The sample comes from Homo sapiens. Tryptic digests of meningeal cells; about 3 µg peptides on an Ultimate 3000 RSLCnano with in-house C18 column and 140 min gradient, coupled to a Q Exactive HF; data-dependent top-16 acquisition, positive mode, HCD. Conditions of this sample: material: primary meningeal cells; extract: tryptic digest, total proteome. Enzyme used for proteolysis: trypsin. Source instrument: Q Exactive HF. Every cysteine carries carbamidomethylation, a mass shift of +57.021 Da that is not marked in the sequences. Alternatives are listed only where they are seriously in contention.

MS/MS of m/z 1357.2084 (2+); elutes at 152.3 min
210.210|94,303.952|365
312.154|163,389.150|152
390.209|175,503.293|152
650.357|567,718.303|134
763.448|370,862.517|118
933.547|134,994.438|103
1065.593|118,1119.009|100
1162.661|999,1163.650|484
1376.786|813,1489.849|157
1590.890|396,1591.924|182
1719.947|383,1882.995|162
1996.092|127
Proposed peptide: LDTLCDLYETLTITQAVIFINTR [favoured]; or LDTLCDLYETLTITQAVIFLNTR [outside chance]
Neutral mass: 2712.402 Da
Annotation (top candidate): 1162.661 -> y10, 1376.786 -> y12, 650.357 -> y5, 1590.890 -> y14, 1719.947 -> y15, 763.448 -> y6, 390.209 -> y3, 312.154 -> b3-H2O, 1882.995 -> y16, 1489.849 -> y13, 503.293 -> y4, 933.547 -> y8, 718.303 -> b6, 1996.092 -> y17, 862.517 -> y7, 994.438 -> b8